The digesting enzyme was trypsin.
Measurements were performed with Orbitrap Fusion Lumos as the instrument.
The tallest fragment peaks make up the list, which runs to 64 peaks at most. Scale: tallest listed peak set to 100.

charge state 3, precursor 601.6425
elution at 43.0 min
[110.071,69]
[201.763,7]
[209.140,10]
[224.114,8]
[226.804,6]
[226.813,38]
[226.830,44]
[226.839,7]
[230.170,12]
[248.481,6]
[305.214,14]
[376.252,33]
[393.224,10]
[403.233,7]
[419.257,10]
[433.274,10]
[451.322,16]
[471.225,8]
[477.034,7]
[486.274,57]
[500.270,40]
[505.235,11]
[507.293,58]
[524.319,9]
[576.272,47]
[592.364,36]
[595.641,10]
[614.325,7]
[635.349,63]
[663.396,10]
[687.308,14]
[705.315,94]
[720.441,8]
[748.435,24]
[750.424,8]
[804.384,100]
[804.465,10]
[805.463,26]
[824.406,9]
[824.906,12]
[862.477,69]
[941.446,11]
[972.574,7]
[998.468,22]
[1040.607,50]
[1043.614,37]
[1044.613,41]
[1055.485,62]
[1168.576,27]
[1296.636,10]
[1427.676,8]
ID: [+304.2071]-AMQLGGHVEASNER
Conf.: 99%
Monoisotopic mass: 1801.9066 Da; Mass error: -0.5 ppm; Explained intensity: 63%; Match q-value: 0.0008; Precursor neutral mass: 1801.906 Da
Peaks accounted for:
110.071,imm H
305.214,whole tag
376.252,b1
471.225,y8²⁺
500.270,b7²⁺
505.235,y4
507.293,b2
576.272,y5
595.641,precursor-H2O³⁺
614.325,b9²⁺
635.349,b3
687.308,y6-H2O
705.315,y6
720.441,a4
748.435,b4
804.384,y7
805.463,b5
862.477,b6
941.446,y8
998.468,y9
1055.485,y10
1168.576,y11
1296.636,y12
1427.676,y13